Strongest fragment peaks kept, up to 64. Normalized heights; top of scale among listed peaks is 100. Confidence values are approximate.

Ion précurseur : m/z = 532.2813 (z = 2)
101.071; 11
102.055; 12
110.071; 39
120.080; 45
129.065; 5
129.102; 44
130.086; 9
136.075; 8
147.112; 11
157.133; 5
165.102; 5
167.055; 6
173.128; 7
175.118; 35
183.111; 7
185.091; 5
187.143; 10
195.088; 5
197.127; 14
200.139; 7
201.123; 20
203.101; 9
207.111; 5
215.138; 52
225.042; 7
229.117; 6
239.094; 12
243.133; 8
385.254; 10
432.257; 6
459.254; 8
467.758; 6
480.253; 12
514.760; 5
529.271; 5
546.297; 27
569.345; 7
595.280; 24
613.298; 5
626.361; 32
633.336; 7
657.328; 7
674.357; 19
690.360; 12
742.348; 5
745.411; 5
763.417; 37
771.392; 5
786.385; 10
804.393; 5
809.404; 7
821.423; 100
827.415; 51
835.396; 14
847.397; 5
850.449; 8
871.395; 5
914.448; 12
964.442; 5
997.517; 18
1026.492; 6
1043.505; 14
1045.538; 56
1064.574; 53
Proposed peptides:
1) EIFQNEKR (confident)
PTMs: none
Monoisotopic mass: 1062.5458 Da
Precursor mass error: +2.1 ppm
Explained intensity: 33%
Bond coverage: 6 of 7
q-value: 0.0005
Source protein: NAD(P) transhydrogenase, mitochondrial (NNT, Q13423)
Protein's organism: Homo sapiens
Observed mass: 1062.548 Da
Residues the ladder does not order: E6-K7
Annotation:
| m/z | ion |
|---|---|
| 821.423 | y6+ |
| 215.138 | a2+ |
| 120.080 | Imm-F |
| 175.118 | y1+ |
| 546.297 | y4+ |
| 674.357 | y5+ |
| 102.055 | a1+ |
| 101.071 | Imm-Q |
| 243.133 | b2+ |
| 657.328 | y5-NH3+ |
| 467.758 | y7++ |
| 432.257 | y3+ |
| 529.271 | y4-NH3+ |
| 804.393 | y6-NH3+ |

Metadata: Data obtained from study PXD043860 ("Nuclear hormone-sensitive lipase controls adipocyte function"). The sample was obtained from Homo sapiens. Cleaved with trypsin. Mass spectrometer: Q Exactive. Fragment m/z values are singly charged equivalents where a charge could be assigned, and as recorded otherwise.